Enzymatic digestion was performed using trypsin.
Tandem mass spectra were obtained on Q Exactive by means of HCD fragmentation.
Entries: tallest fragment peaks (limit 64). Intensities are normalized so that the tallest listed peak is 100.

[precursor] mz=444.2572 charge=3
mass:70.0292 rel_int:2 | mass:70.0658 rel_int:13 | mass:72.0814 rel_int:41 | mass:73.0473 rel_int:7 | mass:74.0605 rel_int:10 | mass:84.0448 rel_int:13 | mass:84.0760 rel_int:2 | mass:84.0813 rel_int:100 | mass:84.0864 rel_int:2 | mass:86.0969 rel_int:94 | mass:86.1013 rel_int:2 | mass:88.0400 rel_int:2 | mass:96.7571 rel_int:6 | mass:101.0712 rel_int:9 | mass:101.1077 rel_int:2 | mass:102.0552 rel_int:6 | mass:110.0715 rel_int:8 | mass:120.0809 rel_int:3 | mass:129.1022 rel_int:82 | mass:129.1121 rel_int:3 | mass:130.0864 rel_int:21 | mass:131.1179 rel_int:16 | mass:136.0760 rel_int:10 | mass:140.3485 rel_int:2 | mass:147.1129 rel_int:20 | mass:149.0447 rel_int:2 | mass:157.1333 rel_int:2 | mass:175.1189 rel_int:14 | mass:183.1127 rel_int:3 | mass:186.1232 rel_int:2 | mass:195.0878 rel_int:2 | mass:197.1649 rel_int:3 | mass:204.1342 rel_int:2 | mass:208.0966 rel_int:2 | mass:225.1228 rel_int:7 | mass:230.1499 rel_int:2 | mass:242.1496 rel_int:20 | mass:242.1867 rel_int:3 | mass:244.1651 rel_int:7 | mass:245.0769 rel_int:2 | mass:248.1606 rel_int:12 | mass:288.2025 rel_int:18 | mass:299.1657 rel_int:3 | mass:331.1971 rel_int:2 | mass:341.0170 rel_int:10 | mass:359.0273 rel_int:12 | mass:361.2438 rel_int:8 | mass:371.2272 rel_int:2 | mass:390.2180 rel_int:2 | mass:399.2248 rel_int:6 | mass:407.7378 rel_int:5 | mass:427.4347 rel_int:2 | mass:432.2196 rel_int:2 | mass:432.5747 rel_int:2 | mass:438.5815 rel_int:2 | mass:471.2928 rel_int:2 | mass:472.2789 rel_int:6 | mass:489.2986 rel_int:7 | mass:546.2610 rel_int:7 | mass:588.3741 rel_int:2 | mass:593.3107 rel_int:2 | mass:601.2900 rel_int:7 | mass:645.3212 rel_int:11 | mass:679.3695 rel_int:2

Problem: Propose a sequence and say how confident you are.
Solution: {"KLKEDEVQLTK": "99%"}

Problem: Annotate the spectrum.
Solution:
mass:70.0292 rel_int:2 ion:none | mass:70.0658 rel_int:13 ion:none | mass:72.0814 rel_int:41 ion:V immonium | mass:73.0473 rel_int:7 ion:none | mass:74.0605 rel_int:10 ion:y1++ | mass:84.0448 rel_int:13 ion:E-H2O immonium | mass:84.0760 rel_int:2 ion:none | mass:84.0813 rel_int:100 ion:K-NH3 immonium | mass:84.0864 rel_int:2 ion:none | mass:86.0969 rel_int:94 ion:L/I immonium | mass:86.1013 rel_int:2 ion:none | mass:88.0400 rel_int:2 ion:D immonium | mass:96.7571 rel_int:6 ion:none | mass:101.0712 rel_int:9 ion:Q immonium | mass:101.1077 rel_int:2 ion:a1+ | mass:102.0552 rel_int:6 ion:E immonium | mass:110.0715 rel_int:8 ion:none | mass:120.0809 rel_int:3 ion:none | mass:129.1022 rel_int:82 ion:y1-H2O+ | mass:129.1121 rel_int:3 ion:none | mass:130.0864 rel_int:21 ion:y1-NH3+ | mass:131.1179 rel_int:16 ion:none | mass:136.0760 rel_int:10 ion:none | mass:140.3485 rel_int:2 ion:none | mass:147.1129 rel_int:20 ion:y1+ | mass:149.0447 rel_int:2 ion:none | mass:157.1333 rel_int:2 ion:none | mass:175.1189 rel_int:14 ion:none | mass:183.1127 rel_int:3 ion:none | mass:186.1232 rel_int:2 ion:none | mass:195.0878 rel_int:2 ion:none | mass:197.1649 rel_int:3 ion:none | mass:204.1342 rel_int:2 ion:none | mass:208.0966 rel_int:2 ion:none | mass:225.1228 rel_int:7 ion:none | mass:230.1499 rel_int:2 ion:y2-H2O+ | mass:242.1496 rel_int:20 ion:none | mass:242.1867 rel_int:3 ion:b2+ | mass:244.1651 rel_int:7 ion:none | mass:245.0769 rel_int:2 ion:none | mass:248.1606 rel_int:12 ion:y2+ | mass:288.2025 rel_int:18 ion:none | mass:299.1657 rel_int:3 ion:b5-NH3++ | mass:331.1971 rel_int:2 ion:none | mass:341.0170 rel_int:10 ion:none | mass:359.0273 rel_int:12 ion:none | mass:361.2438 rel_int:8 ion:y3+ | mass:371.2272 rel_int:2 ion:LKE internal | mass:390.2180 rel_int:2 ion:none | mass:399.2248 rel_int:6 ion:none | mass:407.7378 rel_int:5 ion:none | mass:427.4347 rel_int:2 ion:none | mass:432.2196 rel_int:2 ion:none | mass:432.5747 rel_int:2 ion:none | mass:438.5815 rel_int:2 ion:parent-NH3+++ | mass:471.2928 rel_int:2 ion:y4-H2O+ | mass:472.2789 rel_int:6 ion:y4-NH3+ | mass:489.2986 rel_int:7 ion:y4+ | mass:546.2610 rel_int:7 ion:none | mass:588.3741 rel_int:2 ion:y5+ | mass:593.3107 rel_int:2 ion:none | mass:601.2900 rel_int:7 ion:none | mass:645.3212 rel_int:11 ion:none | mass:679.3695 rel_int:2 ion:none

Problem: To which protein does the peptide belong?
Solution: Calponin-homology (CH) domain-containing protein (TRIADDRAFT_58054, B3S2K1, Trichoplax adhaerens), residues 356 to 366.